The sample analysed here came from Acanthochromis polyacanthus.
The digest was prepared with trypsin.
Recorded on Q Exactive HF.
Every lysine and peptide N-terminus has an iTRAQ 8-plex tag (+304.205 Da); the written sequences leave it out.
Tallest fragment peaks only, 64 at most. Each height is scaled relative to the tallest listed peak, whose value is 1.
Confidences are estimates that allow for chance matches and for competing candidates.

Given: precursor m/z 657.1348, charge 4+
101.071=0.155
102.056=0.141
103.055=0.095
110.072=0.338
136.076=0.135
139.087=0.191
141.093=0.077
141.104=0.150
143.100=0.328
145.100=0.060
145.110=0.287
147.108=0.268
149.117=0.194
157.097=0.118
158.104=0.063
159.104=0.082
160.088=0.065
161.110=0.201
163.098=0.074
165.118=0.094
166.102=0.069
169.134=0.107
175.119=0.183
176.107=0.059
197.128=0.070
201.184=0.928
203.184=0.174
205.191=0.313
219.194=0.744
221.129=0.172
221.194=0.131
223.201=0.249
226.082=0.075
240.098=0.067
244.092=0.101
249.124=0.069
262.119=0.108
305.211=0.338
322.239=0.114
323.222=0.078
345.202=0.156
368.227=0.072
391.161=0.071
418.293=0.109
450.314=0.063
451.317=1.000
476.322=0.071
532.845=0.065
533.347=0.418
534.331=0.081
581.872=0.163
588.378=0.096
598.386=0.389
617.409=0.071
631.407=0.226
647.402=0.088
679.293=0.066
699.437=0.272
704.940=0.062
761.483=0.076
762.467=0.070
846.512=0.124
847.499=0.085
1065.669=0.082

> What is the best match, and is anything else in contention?
KTLNPVFNEQFTFK (confident)

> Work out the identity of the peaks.
y1 = 451.317, y2 = 598.386, y3 = 699.437, b3 2+ = 476.322, b4 2+ = 533.347, b5 2+ = 581.872, b6 2+ = 631.407, b7 2+ = 704.940, FNE internal = 391.161, immonium Q = 101.071, immonium E = 102.056, whole tag = 305.211

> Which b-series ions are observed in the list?
b3, b4, b5, b6 and b7.

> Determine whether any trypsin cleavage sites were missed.
Missed cleavage count: 1; located after K1.

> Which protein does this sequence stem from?
Synaptotagmin (A0A3Q1FCZ5), residues 196 to 209.